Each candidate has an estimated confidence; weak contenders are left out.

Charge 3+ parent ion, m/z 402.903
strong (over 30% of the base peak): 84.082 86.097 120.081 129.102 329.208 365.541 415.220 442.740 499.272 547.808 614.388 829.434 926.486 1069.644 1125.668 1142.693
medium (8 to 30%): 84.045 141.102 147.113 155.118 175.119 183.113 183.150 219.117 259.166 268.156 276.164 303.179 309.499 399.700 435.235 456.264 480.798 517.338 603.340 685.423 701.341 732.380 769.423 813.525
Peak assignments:
- 147.113: y1 +K
- 517.338: y4 +IKE
- 259.166: y4(2+)
- 614.388: y5 +P
- 685.423: y6 +A
- 813.525: y7 +K
- 480.798: y8(2+) +F
- 129.102: y1-18
- 183.113: b2-64
- 219.117: a2
- 84.045: Imm-E-18
- 84.082: Imm-K-17
- 86.097: Imm-L/I
- 120.081: Imm-F
Suggested sequence: M[Oxidation]VFKAPIKEK
Probability correct: 99%
Also possible: none found
Modifications: oxidation on M1 | Elemental formula: C56H95N13O14S | Source protein: Coronin-2B (CORO2B, Q9UQ03) | Taxon: Homo sapiens | Residues whose order the peaks leave open: M1-V2, I7-E9

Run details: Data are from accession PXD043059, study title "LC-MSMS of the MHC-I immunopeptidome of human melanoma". The sample analysed here came from Homo sapiens. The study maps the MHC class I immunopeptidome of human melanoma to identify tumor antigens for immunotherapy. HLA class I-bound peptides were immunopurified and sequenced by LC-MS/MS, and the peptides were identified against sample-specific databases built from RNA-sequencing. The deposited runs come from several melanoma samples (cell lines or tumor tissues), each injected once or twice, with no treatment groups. Sample conditions: extract: MHC class I immunoprecipitated peptides. The experiment did not involve protease digestion of the sample. The mass spectrometer used for acquisition was orbitrap.